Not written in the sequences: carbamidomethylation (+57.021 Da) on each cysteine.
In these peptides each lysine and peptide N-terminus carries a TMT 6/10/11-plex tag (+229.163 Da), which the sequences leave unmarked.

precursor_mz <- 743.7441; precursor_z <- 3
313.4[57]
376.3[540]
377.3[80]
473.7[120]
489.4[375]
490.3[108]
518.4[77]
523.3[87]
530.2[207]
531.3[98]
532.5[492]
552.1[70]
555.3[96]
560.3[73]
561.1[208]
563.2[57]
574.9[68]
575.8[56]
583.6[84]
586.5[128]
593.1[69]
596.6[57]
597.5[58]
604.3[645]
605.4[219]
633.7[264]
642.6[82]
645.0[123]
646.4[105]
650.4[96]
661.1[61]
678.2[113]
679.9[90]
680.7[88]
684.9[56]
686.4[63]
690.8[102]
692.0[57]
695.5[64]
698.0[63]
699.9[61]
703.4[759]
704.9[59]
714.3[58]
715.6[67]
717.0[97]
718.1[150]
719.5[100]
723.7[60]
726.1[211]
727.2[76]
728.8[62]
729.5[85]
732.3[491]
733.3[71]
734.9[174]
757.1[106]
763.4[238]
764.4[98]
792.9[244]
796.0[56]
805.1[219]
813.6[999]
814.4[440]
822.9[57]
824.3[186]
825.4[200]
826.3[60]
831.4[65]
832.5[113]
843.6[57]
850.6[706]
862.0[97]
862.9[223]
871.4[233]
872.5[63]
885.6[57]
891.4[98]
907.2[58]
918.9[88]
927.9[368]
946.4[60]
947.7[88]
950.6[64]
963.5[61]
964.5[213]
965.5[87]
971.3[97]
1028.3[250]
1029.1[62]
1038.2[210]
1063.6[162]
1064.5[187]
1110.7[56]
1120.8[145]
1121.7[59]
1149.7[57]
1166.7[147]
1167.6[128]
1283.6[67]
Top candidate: ATFTISNVGYDNLDLK
Chance of being right: 0.99
Other contenders: none
Modifications: only the fixed ones | Chemical formula: C95[13C]8H163N21[15N]2O31 | Calculated monoisotopic mass: 2228.2094 Da | Share of listed intensity explained: 46% | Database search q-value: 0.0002 | Observed mass: 2228.210 Da
Assignments:
| m/z | ion |
|---|---|
| 376.3 | y1 |
| 377.3 | y1 isotope |
| 489.4 | y2 |
| 490.3 | y2 isotope |
| 523.3 | b8-H2O++ |
| 532.5 | b8++ |
| 555.3 | y7++ |
| 561.1 | b9++ |
| 604.3 | y3 |
| 605.4 | y3 isotope |
| 633.7 | y9++ or b10-H2O++ |
| 642.6 | b10++ |
| 650.4 | b4 |
| 690.8 | y10++ or b11-H2O++ |
| 699.9 | b11++ |
| 757.1 | b12++ |
| 763.4 | b5 |
| 764.4 | b5 isotope |
| 813.6 | b13++ |
| 850.6 | b6 |
| 862.0 | b14-H2O++ |
| 871.4 | b14++ |
| 927.9 | b15++ |
| 964.5 | b7 |
| 965.5 | b7 isotope |
| 1063.6 | b8 |
| 1166.7 | y8 |
| 1167.6 | y8 isotope |
| 1283.6 | b10 |

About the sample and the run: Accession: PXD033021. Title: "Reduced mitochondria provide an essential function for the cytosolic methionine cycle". Species sampled: Paratrimastix pyriformis. Sample details: material: cells; tmt channels: differential centrifugation subcellular fractions (LOPIT). Proteolysis was carried out with trypsin. Fragmentation by CID; spectra measured on Orbitrap Fusion. The fragment scans are low resolution (about ±0.5 m/z).